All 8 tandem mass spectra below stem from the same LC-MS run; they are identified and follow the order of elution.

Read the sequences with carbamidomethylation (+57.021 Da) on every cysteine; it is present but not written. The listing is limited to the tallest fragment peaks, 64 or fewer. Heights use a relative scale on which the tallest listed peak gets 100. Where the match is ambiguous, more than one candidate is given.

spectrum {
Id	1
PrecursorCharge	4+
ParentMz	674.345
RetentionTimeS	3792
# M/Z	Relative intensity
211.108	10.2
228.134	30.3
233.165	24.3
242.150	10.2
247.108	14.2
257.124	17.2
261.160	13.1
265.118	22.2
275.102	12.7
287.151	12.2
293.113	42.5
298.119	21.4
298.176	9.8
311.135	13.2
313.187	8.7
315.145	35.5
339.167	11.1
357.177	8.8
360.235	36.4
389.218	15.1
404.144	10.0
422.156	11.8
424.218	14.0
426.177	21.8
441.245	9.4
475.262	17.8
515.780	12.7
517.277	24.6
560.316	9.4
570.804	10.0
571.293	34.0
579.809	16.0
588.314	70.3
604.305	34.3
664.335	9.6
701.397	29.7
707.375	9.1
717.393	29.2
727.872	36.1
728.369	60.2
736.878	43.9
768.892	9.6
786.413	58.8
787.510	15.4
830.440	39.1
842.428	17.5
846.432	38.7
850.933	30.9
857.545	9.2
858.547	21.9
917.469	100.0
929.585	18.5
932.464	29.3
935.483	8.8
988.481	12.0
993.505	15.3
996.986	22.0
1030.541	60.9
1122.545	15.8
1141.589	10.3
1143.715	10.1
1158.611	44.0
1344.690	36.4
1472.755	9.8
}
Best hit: FLQQAIEYEVQWQIAEIEDGRK selected as M+1 (near certain, 99%)
Monoisotopic mass: 2692.3497 Da | Cleavages seen: 18 of 21 | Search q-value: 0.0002 | Protein's organism: Cupriavidus necator
Peak assignments:
917.469 → y(8)
588.314 → b(5)
728.369 → y(12)-NH3^2
786.413 → y(13)^2
1158.611 → y(10)
736.878 → y(12)^2
293.113 → internal-EY
830.440 → b(7)
846.432 → y(7)
360.235 → y(3)
1344.690 → y(11)
727.872 → y(12)-H2O^2
315.145 → internal-QW
604.305 → y(5)
571.293 → b(5)-NH3
850.933 → y(14)^2
228.134 → internal-VQ
701.397 → b(6)
932.464 → y(15)^2
717.393 → y(6)
517.277 → b(4)
233.165 → a(2)
265.118 → internal-EY-CO
996.986 → y(16)^2
475.262 → y(4)
842.428 → y(14)-NH3^2
257.124 → internal-QQ
579.809 → y(10)^2
1122.545 → b(9)
993.505 → b(8)
389.218 → b(3)
261.160 → b(2)
275.102 → internal-EY-H2O
515.780 → y(9)^2
287.151 → internal-QW-CO
988.481 → y(16)-NH3^2
422.156 → internal-EYE
339.167 → internal-EVQ-H2O
1141.589 → y(10)-NH3
242.150 → internal-LQ
404.144 → internal-EYE-H2O
570.804 → y(10)-H2O^2
1472.755 → y(12)
664.335 → y(11)-NH3^2
560.316 → a(5)
441.245 → internal-LQQA
357.177 → internal-EVQ
313.187 → internal-QAI

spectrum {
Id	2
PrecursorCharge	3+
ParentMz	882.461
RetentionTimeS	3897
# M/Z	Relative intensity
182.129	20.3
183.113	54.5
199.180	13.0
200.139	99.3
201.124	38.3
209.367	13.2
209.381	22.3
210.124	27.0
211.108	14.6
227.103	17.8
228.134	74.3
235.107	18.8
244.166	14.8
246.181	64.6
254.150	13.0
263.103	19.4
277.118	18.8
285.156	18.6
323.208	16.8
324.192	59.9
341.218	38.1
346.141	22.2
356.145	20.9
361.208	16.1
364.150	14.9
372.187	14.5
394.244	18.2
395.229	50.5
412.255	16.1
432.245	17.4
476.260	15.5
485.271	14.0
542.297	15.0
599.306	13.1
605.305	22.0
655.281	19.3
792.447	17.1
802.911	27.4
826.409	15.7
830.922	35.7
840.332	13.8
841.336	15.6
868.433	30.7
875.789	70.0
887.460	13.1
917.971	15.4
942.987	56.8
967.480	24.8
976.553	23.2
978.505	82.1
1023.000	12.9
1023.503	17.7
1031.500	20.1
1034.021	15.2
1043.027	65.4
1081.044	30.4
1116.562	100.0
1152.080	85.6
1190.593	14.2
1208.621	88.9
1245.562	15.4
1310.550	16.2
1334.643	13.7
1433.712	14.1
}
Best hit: QVLAFEAGEDEAIDRAAAQILADVK selected as M+2 (very likely, 90%)
Monoisotopic mass: 2642.3552 Da | Cleavages seen: 10 of 24 | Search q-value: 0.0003 | Protein's organism: Cupriavidus necator
Peak assignments:
1116.562 → y(21)^2
200.139 → a(2)
1208.621 → y(23)^2
1152.080 → y(22)^2
978.505 → y(19)^2
228.134 → b(2)
875.789 → prec-H2O^3
1043.027 → y(20)^2
246.181 → y(2)
324.192 → b(3)-NH3
942.987 → y(18)^2
395.229 → b(4)-NH3
341.218 → b(3)
210.124 → b(2)-H2O
277.118 → internal-FE
394.244 → b(4)-H2O
432.245 → y(4)
792.447 → y(15)^2
323.208 → b(3)-H2O
361.208 → y(3)
412.255 → b(4)
1034.021 → y(20)-H2O^2
542.297 → b(5)-NH3
211.108 → b(2)-NH3
1190.593 → b(23)-H2O^2

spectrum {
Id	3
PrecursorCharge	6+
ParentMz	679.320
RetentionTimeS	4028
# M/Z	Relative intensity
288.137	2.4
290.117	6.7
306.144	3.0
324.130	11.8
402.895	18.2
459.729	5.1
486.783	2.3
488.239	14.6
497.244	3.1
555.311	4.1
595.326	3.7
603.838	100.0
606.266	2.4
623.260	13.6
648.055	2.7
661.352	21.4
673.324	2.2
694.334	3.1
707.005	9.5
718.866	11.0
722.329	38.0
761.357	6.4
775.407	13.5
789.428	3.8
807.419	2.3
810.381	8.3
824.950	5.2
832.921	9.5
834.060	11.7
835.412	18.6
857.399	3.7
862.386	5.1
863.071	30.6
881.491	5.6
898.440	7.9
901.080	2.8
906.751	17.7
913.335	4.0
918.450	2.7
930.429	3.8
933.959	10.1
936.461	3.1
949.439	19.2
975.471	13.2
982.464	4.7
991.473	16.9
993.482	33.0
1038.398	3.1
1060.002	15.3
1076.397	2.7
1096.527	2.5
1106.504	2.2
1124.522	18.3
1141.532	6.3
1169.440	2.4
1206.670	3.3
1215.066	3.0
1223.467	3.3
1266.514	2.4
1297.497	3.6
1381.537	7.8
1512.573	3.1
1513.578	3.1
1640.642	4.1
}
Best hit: DAHPMAVLTGMVGAMSAFYHDAMDIDDPHQREISAIR selected as M+2 (near certain, 99%)
Monoisotopic mass: 4067.8750 Da | Cleavages seen: 25 of 36 | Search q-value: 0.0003 | Protein's organism: Cupriavidus necator
Peak assignments:
603.838 → y(10)^2
722.329 → b(7)
993.482 → b(10)
863.071 → y(22)^3
661.352 → y(11)^2
949.439 → y(25)^3
835.412 → b(8)
1124.522 → b(11)
402.895 → y(10)^3
906.751 → y(23)^3
991.473 → y(17)^2
1060.002 → y(18)^2
488.239 → b(10)-H2O^2
623.260 → b(6)
775.407 → y(13)^2
975.471 → b(10)-H2O
324.130 → b(3)
834.060 → y(21)^3
718.866 → y(12)^2
933.959 → y(16)^2
707.005 → y(18)^3
832.921 → y(14)^2
810.381 → y(20)^3
898.440 → y(15)^2
290.117 → internal-TGM
761.357 → y(19)^3
1141.532 → y(19)^2
459.729 → b(9)-H2O^2
982.464 → y(26)^3
555.311 → y(9)^2
930.429 → y(24)^3
595.326 → y(10)-NH3^2
1206.670 → y(10)
694.334 → a(7)
936.461 → b(9)
497.244 → b(10)^2
1215.066 → y(20)^2
306.144 → internal-SAF
918.450 → b(9)-H2O
1096.527 → a(11)
288.137 → internal-GMV
486.783 → y(8)^2
807.419 → a(8)
1106.504 → b(11)-H2O

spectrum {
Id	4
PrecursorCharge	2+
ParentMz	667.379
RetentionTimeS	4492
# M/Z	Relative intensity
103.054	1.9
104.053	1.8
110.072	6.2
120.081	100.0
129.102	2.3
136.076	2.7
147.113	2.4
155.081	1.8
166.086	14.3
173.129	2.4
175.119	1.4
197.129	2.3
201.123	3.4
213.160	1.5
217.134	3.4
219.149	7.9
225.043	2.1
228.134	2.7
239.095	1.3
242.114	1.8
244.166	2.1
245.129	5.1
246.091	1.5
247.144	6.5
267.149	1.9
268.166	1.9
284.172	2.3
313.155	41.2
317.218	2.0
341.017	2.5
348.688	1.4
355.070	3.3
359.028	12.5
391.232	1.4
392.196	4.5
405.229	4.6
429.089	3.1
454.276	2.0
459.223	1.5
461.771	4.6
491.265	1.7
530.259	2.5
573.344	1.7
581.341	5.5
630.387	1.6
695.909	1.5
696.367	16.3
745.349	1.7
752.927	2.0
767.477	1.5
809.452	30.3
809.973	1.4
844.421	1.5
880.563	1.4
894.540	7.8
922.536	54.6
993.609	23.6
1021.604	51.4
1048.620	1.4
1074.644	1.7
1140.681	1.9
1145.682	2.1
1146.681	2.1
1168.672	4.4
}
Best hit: RLPVDDLLVFF (near certain, 99%)
Monoisotopic mass: 1332.7442 Da | Cleavages seen: 6 of 10 | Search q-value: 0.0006 | Protein's organism: Cupriavidus necator
Peak assignments:
120.081 → immonium F
922.536 → b(8)
1021.604 → b(9)
313.155 → y(2)
809.452 → b(7)
993.609 → a(9)
696.367 → b(6)
166.086 → y(1)
219.149 → internal-VF-CO
894.540 → a(8)
247.144 → internal-VF
581.341 → b(5)
461.771 → b(8)^2
405.229 → b(7)^2
1168.672 → b(10)
197.129 → internal-PV
1140.681 → a(10)
213.160 → internal-LV
348.688 → b(6)^2

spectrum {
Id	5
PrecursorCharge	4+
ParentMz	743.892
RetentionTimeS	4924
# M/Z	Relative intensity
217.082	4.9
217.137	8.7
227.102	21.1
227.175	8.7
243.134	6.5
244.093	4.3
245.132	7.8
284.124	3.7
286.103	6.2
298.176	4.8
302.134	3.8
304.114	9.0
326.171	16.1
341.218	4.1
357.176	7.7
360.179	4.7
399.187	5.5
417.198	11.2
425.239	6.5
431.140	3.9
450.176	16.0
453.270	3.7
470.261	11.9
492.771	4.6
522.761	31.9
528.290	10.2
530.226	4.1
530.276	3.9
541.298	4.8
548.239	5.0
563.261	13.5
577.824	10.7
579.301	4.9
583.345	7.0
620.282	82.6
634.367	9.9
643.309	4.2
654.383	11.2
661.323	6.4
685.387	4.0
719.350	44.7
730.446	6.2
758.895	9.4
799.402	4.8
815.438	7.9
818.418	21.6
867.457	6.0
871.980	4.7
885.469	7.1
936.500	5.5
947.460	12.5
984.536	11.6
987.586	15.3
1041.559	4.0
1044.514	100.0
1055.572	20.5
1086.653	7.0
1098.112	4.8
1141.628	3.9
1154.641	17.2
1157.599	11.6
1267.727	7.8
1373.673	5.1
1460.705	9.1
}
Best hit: LINELASSGVAVLMISSELPEVVGLCDR selected as M+1 (near certain, 99%)
Monoisotopic mass: 2970.5406 Da | Cleavages seen: 20 of 27 | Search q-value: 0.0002
Peak assignments:
1044.514 → y(9)
620.282 → y(5)
719.350 → y(6)
522.761 → y(9)^2
818.418 → y(7)
227.102 → internal-PE
1055.572 → b(11)
1154.641 → b(12)
326.171 → internal-PEV
450.176 → y(3)
563.261 → y(4)
947.460 → y(8)
470.261 → b(4)
984.536 → b(10)
1157.599 → y(10)
417.198 → internal-ISSE
654.383 → b(6)
1460.705 → y(13)
304.114 → internal-SSE
217.137 → internal-LM-CO
227.175 → b(2)
245.132 → internal-LM
1267.727 → b(13)
357.176 → internal-INE
885.469 → b(9)
583.345 → b(5)
425.239 → internal-PEVV
243.134 → internal-EL
286.103 → internal-SSE-H2O
867.457 → b(9)-H2O
1373.673 → y(12)
217.082 → internal-SE
579.301 → y(10)^2
360.179 → y(6)^2
244.093 → internal-NE
341.218 → b(3)
302.134 → y(5)-NH3^2

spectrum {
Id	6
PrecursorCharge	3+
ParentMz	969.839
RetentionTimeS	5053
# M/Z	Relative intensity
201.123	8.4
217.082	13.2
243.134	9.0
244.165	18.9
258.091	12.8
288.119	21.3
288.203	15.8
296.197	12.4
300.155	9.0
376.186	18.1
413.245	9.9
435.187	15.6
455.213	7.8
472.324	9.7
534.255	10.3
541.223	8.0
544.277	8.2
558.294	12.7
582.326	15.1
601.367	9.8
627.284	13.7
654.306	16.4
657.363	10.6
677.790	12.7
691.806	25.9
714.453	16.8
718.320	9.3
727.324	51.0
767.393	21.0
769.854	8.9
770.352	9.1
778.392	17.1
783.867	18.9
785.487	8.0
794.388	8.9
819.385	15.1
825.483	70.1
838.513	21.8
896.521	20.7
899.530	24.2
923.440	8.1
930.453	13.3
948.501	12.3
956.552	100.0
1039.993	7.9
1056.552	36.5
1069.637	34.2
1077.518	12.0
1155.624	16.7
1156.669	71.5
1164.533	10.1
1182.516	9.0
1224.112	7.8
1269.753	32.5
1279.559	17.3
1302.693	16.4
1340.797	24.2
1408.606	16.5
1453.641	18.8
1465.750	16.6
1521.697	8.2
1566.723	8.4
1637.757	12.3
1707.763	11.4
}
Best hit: VFEHPTPMDQAEALAISIGNALELAIR selected as M+1 (near certain, 99%)
Monoisotopic mass: 2905.5008 Da | Cleavages seen: 16 of 26 | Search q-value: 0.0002 | Protein's organism: Cupriavidus necator
Peak assignments:
956.552 → y(9)
1156.669 → y(11)
727.324 → b(13)^2
1069.637 → y(10)
1269.753 → y(12)
691.806 → b(12)^2
1340.797 → y(13)
899.530 → y(8)
783.867 → b(14)^2
1453.641 → b(13)
376.186 → b(3)
714.453 → y(6)
288.203 → y(2)
819.385 → b(15)^2
627.284 → b(11)^2
1637.757 → b(15)
601.367 → y(5)
472.324 → y(4)
718.320 → b(13)-H2O^2
243.134 → internal-LE
1182.516 → b(10)
201.123 → internal-IS
1566.723 → b(14)
785.487 → y(7)

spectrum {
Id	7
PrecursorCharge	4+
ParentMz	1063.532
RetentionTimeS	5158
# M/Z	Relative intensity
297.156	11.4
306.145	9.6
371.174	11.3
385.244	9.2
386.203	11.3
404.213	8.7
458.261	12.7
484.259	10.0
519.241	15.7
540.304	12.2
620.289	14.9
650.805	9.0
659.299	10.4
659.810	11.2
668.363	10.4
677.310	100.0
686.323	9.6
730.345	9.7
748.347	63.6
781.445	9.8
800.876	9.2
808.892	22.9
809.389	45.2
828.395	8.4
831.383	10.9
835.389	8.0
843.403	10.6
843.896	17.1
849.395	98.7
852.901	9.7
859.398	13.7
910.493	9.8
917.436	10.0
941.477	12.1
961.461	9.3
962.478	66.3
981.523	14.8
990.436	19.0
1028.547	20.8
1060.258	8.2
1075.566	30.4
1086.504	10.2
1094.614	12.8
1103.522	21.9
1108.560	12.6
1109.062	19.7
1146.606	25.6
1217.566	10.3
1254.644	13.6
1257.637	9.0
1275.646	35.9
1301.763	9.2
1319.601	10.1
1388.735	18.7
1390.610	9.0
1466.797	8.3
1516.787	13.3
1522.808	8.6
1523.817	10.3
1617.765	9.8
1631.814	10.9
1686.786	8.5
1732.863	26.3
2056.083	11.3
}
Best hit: LVATACNEMLNTANLSFALCPLLTDGAIEALLTAGTDEQK selected as M+1 (near certain, 98%)
Monoisotopic mass: 4249.0956 Da | Cleavages seen: 21 of 39 | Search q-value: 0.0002 | Protein's organism: Cupriavidus necator
Peak assignments:
677.310 → y(6)
849.395 → y(8)
962.478 → y(9)
748.347 → y(7)
1275.646 → y(12)
1075.566 → y(10)
1732.863 → y(17)
1146.606 → y(11)
1103.522 → b(10)
1028.547 → y(20)^2
1109.062 → y(21)^2+i
990.436 → b(9)
1388.735 → y(13)
519.241 → y(4)
620.289 → y(5)
859.398 → b(8)
1516.787 → y(15)
1108.560 → y(21)^2
540.304 → internal-PLLTD
2056.083 → y(20)
371.174 → internal-LCP
386.203 → y(3)-H2O
831.383 → y(8)-H2O
1631.814 → y(16)
659.299 → y(6)-H2O
1217.566 → b(11)
1086.504 → b(10)-NH3
484.259 → internal-LCPL
306.145 → internal-SFA
385.244 → b(4)
1257.637 → y(12)-H2O
404.213 → y(3)
1686.786 → b(16)-NH3

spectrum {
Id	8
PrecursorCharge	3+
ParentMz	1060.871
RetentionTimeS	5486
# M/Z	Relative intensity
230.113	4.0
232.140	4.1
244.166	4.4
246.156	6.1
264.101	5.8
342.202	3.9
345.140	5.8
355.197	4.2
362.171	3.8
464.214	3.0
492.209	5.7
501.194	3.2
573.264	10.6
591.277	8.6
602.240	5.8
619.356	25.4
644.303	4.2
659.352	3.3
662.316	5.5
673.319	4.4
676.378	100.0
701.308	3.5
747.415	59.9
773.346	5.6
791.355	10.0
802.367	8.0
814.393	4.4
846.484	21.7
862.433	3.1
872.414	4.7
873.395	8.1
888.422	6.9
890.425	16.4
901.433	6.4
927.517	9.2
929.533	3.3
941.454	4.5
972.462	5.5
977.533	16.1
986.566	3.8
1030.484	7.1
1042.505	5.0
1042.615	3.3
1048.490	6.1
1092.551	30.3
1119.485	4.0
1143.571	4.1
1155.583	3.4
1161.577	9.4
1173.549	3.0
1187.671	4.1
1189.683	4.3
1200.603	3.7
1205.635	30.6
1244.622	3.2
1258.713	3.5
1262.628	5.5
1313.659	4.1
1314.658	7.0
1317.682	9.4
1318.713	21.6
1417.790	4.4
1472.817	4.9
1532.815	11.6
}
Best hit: TQDFVAEVSALTGGN[Deamidated]GVDVILDMVAGPYLAR selected as M+1 (very likely, 90%)
Monoisotopic mass: 3178.5856 Da | Cleavages seen: 20 of 30 | Protein's organism: Cupriavidus necator
Peak assignments:
676.378 → y(6)
747.415 → y(7)
1205.635 → y(11)
1092.551 → y(10)
619.356 → y(5)
846.484 → y(8)
1318.713 → y(12)
890.425 → b(8)
1532.815 → y(14)
573.264 → b(5)-H2O
791.355 → b(7)
1161.577 → b(11)
591.277 → b(5)
873.395 → b(8)-NH3
1030.484 → b(10)-H2O
246.156 → y(2)
1048.490 → b(10)
345.140 → b(3)
492.209 → b(4)
773.346 → b(7)-H2O
662.316 → b(6)
1262.628 → b(12)
872.414 → b(8)-H2O
1417.790 → y(13)
644.303 → b(6)-H2O
1143.571 → b(11)-H2O
230.113 → b(2)
342.202 → internal-ILD
362.171 → internal-DFV
659.352 → y(6)-NH3
1244.622 → b(12)-H2O
862.433 → a(8)
464.214 → a(4)

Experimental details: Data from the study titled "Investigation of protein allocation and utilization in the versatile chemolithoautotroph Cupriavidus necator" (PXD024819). The sample was obtained from Cupriavidus necator H16. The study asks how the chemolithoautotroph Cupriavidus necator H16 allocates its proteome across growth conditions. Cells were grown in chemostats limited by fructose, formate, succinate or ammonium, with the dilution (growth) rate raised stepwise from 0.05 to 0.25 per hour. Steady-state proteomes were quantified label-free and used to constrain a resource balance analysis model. The sample: strain: H16 (DSM 428); genome: GCA_000009285.2; material: whole cells; setting: chemostat steady state; medium: minimal medium, ammonium limitation (fructose carbon source); dilution rate: 0.20 per hour. The sample was digested using trypsin. For these measurements the instrument was Q Exactive HF and fragmentation was done by HCD.